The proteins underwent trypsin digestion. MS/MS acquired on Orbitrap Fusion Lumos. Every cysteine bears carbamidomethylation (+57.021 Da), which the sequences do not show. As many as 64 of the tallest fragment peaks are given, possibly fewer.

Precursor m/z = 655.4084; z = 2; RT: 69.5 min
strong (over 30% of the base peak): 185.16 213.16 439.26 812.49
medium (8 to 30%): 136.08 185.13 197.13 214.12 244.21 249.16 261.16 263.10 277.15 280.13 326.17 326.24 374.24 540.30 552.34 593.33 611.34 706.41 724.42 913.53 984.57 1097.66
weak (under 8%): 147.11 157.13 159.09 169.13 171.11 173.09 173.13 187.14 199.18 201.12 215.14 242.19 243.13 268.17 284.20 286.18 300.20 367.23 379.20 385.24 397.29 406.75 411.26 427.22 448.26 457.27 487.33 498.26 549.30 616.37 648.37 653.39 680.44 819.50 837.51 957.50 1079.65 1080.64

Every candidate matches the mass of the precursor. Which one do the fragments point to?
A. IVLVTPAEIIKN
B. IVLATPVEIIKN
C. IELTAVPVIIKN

Best fit: B
b and y ions that find a matching peak: 8 for A, 12 for B and 6 for C.

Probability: 0.99
Matched peaks: 157.13 int. LA-28 | 169.13 int. PV-28 | 173.09 int. AT | 185.13 int. LA | 185.16 a2 | 197.13 int. PV | 213.16 b2 | 215.14 int. EI-28 | 242.19 int. IK | 243.13 int. EI | 261.16 y2 | 268.17 int. LAT-18 | 284.20 int. VLA | 286.18 int. LAT | 326.17 int. PVE | 326.24 b3 | 374.24 y3 | 385.24 int. VLAT | 406.75 y7^2+ | 427.22 int. TPVE | 439.26 int. PVEI | 448.26 y8-18^2+ | 457.27 y8^2+ | 487.33 y4 | 552.34 int. PVEII | 616.37 y5 | 680.44 int. PVEIIK | 812.49 y7 | 913.53 y8 | 984.57 y9 | 1079.65 y10-18 | 1080.64 y10-17 | 1097.66 y10